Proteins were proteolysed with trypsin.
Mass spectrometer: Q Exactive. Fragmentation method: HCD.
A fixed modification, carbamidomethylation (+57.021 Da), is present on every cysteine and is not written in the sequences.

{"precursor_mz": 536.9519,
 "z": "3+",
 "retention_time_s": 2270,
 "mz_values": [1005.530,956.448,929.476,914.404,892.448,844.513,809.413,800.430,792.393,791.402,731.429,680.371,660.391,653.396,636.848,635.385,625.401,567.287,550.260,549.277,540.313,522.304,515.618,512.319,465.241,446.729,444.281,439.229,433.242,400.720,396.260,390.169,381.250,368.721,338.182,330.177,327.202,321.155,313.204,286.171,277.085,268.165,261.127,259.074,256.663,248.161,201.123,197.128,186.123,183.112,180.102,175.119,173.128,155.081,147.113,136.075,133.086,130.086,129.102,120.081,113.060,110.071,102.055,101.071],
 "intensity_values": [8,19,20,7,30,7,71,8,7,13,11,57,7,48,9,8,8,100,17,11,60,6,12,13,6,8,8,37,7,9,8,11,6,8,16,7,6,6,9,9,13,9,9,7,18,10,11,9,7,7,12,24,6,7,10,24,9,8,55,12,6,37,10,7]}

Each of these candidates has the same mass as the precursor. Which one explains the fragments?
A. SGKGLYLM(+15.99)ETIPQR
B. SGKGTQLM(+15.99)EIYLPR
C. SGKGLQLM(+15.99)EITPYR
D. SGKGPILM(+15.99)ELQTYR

SGKGPILM(+15.99)ELQTYR, option D. Matched ions (b and y): 2 for A, 2 for B, 3 for C and 15 for D.

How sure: secure, 99%
Peak annotations:
y1: 175.119
y2: 338.182
y3: 439.229
y4: 567.287
y5: 680.371
y6: 809.413
y7: 956.448
b4: 330.177
b6: 540.313
b7: 653.396
b7++: 327.202
b8: 800.430
b8++: 400.720
b9: 929.476
b9++: 465.241
y2-NH3: 321.155
y4-H2O: 549.277
y4-NH3: 550.260
y6-H2O: 791.402
y6-NH3: 792.393
y7-CH4SO: 892.448
y8-CH4SO: 1005.530
b6-H2O: 522.304
b7-H2O: 635.385
a6: 512.319
a7: 625.401
parent-CH4SO+++: 515.618
int. GP: 155.081
int. GK: 186.123
int. M(+15.99)E-H2O: 259.074
int. LM(+15.99): 261.127
int. GPI: 268.165
int. M(+15.99)E: 277.085
int. GPIL: 381.250
int. LM(+15.99)E: 390.169
int. KGPI: 396.260
Q immonium: 101.071
E immonium: 102.055
Y immonium: 136.075